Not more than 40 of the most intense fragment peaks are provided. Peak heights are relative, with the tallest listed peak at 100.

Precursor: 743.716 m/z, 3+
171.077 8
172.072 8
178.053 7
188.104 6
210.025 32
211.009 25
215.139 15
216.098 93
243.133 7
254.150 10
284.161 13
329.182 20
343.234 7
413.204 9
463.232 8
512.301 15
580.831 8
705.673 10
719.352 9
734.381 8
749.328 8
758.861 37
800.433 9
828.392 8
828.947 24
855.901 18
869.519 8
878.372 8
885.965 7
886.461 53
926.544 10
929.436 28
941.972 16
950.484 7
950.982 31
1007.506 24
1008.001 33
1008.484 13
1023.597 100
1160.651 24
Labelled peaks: 869.519 is y8, 926.544 is y9 +G, 1023.597 is y10 +P, 512.301 is y10++, 1160.651 is y11 +H, 580.831 is y11++, 800.433 is y15++, 828.947 is y16++ +G, 886.461 is y17++ +N(deam), 950.982 is y18++ +E, 216.098 is b2 +TN, 329.182 is b3 +L, 941.972 is y18-H2O++, 188.104 is a2, 172.072 is int GN, 215.139 is int TL, 243.133 is int LE, 463.232 is int PEVH
Rank 1: TNLEN(deam)GNPEVHPGPTLLNVGR 85%
Modified residues: deamidation on N5; Calculated monoisotopic mass: 2228.1186 Da; Intensity explained: 58%; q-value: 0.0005; Neutral mass: 2228.126 Da; Stretches of unproven order: T1-N2, N7-V10, P14-R21

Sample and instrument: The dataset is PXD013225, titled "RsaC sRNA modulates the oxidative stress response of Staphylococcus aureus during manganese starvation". The sample was obtained from Staphylococcus aureus. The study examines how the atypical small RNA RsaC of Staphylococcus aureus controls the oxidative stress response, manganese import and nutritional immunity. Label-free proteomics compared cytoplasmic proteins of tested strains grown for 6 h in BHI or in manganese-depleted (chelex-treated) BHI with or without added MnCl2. Recorded for this sample: material: cytoplasmic proteins; method: label-free nanoLC-MS/MS. Enzyme used for proteolysis: trypsin.